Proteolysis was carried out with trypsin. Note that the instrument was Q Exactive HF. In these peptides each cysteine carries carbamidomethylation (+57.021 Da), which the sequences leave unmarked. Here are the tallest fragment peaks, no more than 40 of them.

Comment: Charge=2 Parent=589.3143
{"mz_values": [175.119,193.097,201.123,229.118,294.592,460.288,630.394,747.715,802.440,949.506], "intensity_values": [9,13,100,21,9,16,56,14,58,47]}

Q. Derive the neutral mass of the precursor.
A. 1176.614 Da, which is the difference m/z − 1.00728 multiplied by 2.

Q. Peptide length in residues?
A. 11 residues long.

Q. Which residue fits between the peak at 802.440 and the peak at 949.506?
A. The two peaks differ by 147.066; this matches phenylalanine (F), residue mass 147.068.

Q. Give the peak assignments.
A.
201.12	a2
802.44	y8
630.39	y6
949.51	y9
229.12	b2
460.29	y4
175.12	y1

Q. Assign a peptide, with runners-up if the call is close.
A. DLFGDGLALTR
Assignment confidence: firm

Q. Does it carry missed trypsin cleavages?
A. Zero.